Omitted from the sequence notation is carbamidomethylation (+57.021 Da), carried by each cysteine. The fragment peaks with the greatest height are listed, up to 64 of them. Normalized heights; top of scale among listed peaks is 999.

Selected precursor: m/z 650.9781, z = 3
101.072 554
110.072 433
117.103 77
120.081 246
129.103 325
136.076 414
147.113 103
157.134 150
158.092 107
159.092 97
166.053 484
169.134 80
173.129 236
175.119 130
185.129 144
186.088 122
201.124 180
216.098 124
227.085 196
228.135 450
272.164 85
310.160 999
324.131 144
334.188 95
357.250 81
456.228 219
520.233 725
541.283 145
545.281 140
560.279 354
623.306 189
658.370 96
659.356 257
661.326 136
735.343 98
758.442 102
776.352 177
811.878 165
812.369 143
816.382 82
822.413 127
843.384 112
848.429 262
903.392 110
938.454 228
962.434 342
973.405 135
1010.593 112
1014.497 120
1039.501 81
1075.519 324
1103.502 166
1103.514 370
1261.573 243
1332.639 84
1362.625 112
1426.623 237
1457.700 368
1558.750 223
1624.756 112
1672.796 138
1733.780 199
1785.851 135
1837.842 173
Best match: LSQPVHADPYHSVK[Biotin]M[Oxidation]
Confidence in the match: 0.90
Competing matches: none found
Mods: biotinylation on K14 and oxidation on M15
Formula: C86H131N23O25S2
Calculated monoisotopic mass: 1949.9128 Da
Intensity explained: 38%
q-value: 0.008
Order not shown by the fragments: P4-V5, H6-D8, P9-Y10, V13-K14
Explained peaks:
101.072 554 imm(Q)
110.072 433 imm(H)
117.103 77 none
120.081 246 none
129.103 325 none
136.076 414 imm(Y)
147.113 103 none
157.134 150 none
158.092 107 none
159.092 97 none
166.053 484 y1
169.134 80 none
173.129 236 a2
175.119 130 none
185.129 144 none
186.088 122 none
201.124 180 b2
216.098 124 none
227.085 196 none
228.135 450 none
272.164 85 none
310.160 999 none
324.131 144 int(HAD)
334.188 95 int(PVH)
357.250 81 none
456.228 219 y2-CH4SO
520.233 725 none
541.283 145 int(SVK[Biotin])
545.281 140 none
560.279 354 none
623.306 189 b11++
658.370 96 none
659.356 257 none
661.326 136 none
735.343 98 none
758.442 102 none
776.352 177 none
811.878 165 y12++
812.369 143 none
816.382 82 none
822.413 127 none
843.384 112 y5
848.429 262 b8
903.392 110 none
938.454 228 int(PYHSVK[Biotin])
962.434 342 none
973.405 135 none
1010.593 112 none
1014.497 120 none
1039.501 81 y7-CH4SO
1075.519 324 none
1103.502 166 y7
1103.514 370 none
1261.573 243 none
1332.639 84 b12
1362.625 112 y10-CH4SO
1426.623 237 y10
1457.700 368 none
1558.750 223 y12-CH4SO
1624.756 112 none
1672.796 138 none
1733.780 199 y13-NH3
1785.851 135 none
1837.842 173 y14

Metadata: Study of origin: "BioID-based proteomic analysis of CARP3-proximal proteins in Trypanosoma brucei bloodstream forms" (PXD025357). The sample comes from Trypanosoma brucei. Enzymatic digestion was performed using trypsin. Analysis was carried out on Q Exactive. Fragment peaks have been charge-reduced to 1+ wherever their charge could be determined.